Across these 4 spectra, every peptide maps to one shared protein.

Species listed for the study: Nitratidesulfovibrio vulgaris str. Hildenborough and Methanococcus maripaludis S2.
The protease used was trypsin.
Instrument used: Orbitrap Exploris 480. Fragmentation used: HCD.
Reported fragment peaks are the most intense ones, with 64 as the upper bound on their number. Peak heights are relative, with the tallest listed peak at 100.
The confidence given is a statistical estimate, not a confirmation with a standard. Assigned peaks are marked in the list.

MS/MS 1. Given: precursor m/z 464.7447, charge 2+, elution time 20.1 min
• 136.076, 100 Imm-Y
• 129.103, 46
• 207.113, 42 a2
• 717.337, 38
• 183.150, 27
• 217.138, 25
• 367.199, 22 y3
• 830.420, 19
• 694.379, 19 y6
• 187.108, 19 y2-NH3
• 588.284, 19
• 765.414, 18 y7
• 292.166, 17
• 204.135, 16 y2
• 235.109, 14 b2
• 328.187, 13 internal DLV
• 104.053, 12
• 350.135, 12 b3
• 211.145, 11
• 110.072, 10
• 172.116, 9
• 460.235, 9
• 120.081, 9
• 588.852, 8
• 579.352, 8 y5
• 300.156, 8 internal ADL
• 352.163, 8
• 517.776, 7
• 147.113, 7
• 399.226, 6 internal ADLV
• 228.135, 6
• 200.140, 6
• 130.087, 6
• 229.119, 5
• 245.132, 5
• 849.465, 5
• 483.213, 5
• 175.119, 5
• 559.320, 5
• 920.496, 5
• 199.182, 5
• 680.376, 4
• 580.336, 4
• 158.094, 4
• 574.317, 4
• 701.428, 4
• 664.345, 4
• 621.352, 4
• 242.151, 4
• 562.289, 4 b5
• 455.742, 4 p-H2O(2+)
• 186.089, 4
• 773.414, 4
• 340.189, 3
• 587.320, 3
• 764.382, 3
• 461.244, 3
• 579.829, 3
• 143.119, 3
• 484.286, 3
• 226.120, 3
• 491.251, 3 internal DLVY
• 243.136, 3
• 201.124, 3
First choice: YADLVYKG - highly likely, 95%

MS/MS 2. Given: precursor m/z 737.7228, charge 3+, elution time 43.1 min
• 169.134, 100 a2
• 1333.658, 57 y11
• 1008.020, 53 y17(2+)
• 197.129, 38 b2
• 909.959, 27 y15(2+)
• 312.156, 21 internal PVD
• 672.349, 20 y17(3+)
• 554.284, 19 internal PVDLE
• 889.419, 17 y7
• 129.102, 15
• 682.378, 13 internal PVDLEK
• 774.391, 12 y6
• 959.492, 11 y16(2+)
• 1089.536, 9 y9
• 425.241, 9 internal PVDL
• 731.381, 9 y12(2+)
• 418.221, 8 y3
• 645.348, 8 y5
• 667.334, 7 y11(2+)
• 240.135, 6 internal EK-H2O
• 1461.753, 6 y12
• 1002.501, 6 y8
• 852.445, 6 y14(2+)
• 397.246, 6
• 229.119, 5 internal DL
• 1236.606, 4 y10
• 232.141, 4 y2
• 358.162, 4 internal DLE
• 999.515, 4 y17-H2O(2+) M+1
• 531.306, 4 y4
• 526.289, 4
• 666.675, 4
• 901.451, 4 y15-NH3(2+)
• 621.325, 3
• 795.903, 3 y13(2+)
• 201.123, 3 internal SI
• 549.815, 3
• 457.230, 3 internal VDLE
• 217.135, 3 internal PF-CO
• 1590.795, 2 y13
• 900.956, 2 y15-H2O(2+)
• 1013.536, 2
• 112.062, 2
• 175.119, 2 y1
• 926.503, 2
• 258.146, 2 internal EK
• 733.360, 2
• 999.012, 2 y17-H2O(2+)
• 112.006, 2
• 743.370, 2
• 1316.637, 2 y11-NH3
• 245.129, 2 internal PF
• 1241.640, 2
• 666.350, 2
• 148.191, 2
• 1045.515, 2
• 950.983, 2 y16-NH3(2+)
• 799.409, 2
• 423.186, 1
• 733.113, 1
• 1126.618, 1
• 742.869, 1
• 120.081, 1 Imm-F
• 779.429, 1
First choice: PVPVDLEKPFSIDENLWGR - almost certain, 98%

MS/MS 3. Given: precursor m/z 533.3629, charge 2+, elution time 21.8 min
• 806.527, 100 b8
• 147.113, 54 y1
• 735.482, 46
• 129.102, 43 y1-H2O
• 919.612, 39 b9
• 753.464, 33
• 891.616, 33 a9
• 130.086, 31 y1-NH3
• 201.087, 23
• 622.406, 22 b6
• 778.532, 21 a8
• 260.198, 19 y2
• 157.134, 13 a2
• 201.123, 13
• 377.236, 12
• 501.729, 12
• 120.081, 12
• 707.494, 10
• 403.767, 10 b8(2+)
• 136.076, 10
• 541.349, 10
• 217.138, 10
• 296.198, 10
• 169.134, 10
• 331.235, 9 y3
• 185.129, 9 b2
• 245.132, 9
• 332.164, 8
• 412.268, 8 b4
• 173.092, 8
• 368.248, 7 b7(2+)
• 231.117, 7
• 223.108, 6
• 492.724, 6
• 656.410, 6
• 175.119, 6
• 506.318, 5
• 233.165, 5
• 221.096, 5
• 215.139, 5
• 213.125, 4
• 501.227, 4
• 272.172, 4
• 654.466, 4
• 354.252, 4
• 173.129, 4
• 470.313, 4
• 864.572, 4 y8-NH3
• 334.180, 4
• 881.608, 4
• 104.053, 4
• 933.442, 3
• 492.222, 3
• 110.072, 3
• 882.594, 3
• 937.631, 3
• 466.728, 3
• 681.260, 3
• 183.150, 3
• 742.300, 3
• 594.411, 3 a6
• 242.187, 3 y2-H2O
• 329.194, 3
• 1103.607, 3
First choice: ALARPLIAIK - almost certain, 99%

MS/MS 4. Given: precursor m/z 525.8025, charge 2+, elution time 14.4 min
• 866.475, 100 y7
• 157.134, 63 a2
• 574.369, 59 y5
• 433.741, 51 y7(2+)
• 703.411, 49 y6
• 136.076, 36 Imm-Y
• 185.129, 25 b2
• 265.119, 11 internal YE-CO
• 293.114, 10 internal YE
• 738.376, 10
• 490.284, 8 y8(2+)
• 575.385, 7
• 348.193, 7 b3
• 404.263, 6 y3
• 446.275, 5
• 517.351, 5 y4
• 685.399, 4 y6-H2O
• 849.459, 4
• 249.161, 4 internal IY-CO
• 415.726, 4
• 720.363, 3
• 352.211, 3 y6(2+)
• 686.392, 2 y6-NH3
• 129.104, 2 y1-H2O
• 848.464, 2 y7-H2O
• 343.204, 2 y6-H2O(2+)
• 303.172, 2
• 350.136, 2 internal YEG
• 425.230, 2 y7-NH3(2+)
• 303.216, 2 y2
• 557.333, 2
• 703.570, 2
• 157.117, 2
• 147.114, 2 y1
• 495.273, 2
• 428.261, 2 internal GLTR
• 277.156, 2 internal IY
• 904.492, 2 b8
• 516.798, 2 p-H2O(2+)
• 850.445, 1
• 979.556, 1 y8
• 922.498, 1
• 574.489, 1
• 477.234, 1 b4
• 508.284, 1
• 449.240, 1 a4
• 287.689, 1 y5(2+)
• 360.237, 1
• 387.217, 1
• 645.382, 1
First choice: AIYEGLTRK - almost certain, 99%

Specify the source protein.
Argininosuccinate synthase (argG, P61527, Methanococcus maripaludis).

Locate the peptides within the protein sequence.
ALARPLIAIK (92-101), PVPVDLEKPFSIDENLWGR (165-183), YADLVYKG (307-314), AIYEGLTRK (389-397).

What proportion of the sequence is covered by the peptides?
The protein has 397 residues and they cover 46 of them (12%).